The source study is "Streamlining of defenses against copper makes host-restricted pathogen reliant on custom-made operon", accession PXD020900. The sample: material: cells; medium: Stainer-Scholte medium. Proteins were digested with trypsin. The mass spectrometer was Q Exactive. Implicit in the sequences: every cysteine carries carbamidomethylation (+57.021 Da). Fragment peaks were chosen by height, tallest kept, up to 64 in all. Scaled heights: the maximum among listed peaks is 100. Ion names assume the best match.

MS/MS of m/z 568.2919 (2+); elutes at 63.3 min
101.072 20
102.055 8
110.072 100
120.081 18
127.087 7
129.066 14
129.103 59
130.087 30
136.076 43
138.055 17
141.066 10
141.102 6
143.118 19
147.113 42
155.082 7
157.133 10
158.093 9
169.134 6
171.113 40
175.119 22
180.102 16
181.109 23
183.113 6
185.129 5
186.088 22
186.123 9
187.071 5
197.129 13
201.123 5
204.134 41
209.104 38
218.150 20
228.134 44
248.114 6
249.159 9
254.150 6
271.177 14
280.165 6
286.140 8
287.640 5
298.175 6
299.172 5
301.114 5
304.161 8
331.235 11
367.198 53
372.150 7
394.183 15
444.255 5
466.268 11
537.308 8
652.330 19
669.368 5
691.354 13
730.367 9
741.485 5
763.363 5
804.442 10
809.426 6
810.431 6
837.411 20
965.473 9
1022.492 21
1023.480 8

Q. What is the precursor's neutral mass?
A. It is 1134.569 Da, since (m/z − 1.00728) × 2 gives that value.

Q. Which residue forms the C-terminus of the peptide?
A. That is lysine (K).

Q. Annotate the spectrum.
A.
y1 +K: 147.113
y2 +G: 204.134
y3 +Y: 367.198
y4 +V: 466.268
y5 +A: 537.308
y6 +D: 652.330
y8 +GQ: 837.411
y10 +GA: 965.473
y11 +G: 1022.492
b2 +LG: 171.113
b3 +G: 228.134
b4 +A: 299.172
y1-H2O: 129.103
y1-NH3: 130.087
y2-H2O: 186.123
y7-NH3: 763.363
a2: 143.118
a4: 271.177
GGA internal: 186.088
DAV internal: 286.140
GQD internal: 301.114
AGQD internal: 372.150
imm Q: 101.072
imm Y: 136.076

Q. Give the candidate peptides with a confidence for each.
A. LGGAGQDAVYGK
Assignment confidence: 99%
Other possibilities: none

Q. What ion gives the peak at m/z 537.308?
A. m/z 537.308: y5, the last 5 residues (AVYGK), charge 1+.